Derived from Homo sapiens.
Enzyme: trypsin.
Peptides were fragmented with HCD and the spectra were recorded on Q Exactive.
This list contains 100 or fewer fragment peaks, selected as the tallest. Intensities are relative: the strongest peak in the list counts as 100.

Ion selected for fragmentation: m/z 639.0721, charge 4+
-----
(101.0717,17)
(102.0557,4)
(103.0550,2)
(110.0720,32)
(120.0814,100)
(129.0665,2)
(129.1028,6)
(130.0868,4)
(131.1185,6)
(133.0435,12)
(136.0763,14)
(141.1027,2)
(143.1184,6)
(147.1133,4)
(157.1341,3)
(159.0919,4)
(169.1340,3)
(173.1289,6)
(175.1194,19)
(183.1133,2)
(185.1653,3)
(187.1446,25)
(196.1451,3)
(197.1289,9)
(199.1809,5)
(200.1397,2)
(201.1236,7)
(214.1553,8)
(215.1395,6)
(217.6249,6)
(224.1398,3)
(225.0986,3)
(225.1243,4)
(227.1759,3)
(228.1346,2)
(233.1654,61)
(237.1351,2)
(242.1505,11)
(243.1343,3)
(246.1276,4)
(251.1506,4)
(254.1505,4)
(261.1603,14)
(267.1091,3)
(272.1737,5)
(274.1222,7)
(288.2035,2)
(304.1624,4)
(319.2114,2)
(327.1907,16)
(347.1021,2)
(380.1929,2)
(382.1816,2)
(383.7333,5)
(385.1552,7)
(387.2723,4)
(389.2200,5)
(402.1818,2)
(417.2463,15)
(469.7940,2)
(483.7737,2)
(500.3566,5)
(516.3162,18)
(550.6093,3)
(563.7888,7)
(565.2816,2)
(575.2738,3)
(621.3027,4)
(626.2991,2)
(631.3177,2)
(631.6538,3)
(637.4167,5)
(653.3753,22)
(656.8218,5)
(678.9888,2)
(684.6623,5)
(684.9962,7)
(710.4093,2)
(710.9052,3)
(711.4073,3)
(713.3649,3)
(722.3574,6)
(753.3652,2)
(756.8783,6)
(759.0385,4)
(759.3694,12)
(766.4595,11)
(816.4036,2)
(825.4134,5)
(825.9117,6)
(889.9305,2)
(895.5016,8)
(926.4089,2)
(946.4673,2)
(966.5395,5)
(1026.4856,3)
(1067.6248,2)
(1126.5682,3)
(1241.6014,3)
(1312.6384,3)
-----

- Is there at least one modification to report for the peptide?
  Affirmative: carbamidomethylation on C5 and carbamidomethylation on C13.

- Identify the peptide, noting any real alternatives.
  1. FLQLC(cam)LEHSLADC(cam)AELHVLER [99%]

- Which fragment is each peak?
  101.07,Imm-Q
102.06,Imm-E
110.07,Imm-H
120.08,Imm-F
133.04,Imm-C(cam)
173.13,internal-SL-CO
175.12,y1
183.11,internal-SL-H2O
201.12,internal-SL
214.16,internal-LQ-CO
215.14,internal-LE-CO
225.10,internal-HS
225.12,internal-LE-H2O
233.17,a2
237.14,internal-HV
242.15,internal-LQ
243.13,internal-LE
246.13,internal-LC(cam)-CO
251.15,internal-LH
261.16,b2
267.11,internal-EH
274.12,internal-LC(cam)
304.16,y2
327.19,y5^2+
347.10,internal-ADC(cam)
380.19,internal-LEH
383.73,y6^2+
389.22,b3
402.18,internal-QLC(cam)
417.25,y3
483.77,y8^2+
516.32,y4
550.61,y14^3+
563.79,y9^2+
621.30,y10^2+
631.32,y16^3+
631.65,y16^3+ isotope
653.38,y5
656.82,y11^2+
684.66,y17^3+
685.00,y17^3+ isotope
713.36,y12^2+
722.36,y18^3+
756.88,y13^2+
766.46,y6
816.40,y14-H2O^2+
825.41,y14^2+
825.91,y14^2+ isotope
889.93,y15^2+
895.50,y7
946.47,y16^2+
966.54,y8
1026.49,y17^2+
1126.57,y9
1241.60,y10
1312.64,y11

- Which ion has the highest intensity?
  m/z 120.0814 is identified as Imm-F, representing the immonium ion of phenylalanine.

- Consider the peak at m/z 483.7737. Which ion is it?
  The identity of the m/z 483.7737 peak is y8^2+: the last 8 residues (AELHVLER), charge 2+.

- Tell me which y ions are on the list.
  y1, y2, y3, y4, y5, y6, y7, y8, y9, y10, y11, y12, y13, y14, y15, y16, y17 and y18.